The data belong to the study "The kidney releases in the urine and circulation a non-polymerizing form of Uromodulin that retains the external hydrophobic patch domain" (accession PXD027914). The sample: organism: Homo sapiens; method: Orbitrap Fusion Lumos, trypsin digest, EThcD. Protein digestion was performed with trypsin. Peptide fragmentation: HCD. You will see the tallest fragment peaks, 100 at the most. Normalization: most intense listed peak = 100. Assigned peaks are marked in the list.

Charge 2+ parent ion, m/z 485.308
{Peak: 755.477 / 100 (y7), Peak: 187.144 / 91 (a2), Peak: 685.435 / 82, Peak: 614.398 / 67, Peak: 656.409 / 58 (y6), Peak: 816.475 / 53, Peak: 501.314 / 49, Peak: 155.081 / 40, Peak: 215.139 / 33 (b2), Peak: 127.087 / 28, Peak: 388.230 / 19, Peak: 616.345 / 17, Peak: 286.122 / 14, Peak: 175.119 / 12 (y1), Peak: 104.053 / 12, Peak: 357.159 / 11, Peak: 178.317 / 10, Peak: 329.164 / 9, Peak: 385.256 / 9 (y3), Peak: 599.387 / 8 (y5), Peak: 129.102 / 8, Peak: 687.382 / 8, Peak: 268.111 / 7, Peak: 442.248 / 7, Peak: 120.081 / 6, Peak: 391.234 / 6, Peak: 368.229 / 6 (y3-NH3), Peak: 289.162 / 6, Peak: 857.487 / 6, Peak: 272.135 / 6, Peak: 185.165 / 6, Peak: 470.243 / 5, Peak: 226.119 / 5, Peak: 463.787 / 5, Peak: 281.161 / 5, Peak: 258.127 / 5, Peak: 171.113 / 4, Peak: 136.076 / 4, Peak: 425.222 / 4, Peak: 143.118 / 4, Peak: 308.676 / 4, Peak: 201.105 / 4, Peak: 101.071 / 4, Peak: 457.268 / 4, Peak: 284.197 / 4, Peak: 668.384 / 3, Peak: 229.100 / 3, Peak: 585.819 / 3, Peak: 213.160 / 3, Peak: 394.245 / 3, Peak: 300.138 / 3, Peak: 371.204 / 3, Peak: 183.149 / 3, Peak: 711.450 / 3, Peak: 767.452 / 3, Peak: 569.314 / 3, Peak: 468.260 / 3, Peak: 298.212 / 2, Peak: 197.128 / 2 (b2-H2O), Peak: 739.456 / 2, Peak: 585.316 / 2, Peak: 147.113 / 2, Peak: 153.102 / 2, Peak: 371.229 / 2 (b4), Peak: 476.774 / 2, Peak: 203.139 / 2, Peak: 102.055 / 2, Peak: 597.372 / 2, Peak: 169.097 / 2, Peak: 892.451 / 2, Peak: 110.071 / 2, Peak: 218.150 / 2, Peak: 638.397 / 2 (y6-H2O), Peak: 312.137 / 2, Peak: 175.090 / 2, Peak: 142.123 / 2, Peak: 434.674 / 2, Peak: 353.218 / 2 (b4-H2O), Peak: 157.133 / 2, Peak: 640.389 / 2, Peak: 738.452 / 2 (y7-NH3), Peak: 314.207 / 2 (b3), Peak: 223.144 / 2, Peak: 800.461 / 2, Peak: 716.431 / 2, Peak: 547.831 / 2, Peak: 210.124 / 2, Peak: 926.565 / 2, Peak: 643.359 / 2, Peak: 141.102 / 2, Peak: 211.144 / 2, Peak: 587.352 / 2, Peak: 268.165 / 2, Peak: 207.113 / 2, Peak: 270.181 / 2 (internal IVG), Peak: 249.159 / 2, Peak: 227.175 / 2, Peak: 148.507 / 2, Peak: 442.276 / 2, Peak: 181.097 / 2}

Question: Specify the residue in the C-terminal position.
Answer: That is arginine (R).

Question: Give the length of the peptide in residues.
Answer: 9 residues long.

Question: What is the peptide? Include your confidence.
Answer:
  TIVGLTPIR, confident
Probable second peptide in the scan: GPMALLVNR (2+, m/z 485.78): 155.081 [b2], 286.122 [b3], 289.162 [y2], 357.159 [b4], 388.230 [y3], 470.243 [b5], 501.314 [y4], 614.398 [y5], 685.435 [y6], 816.475 [y7]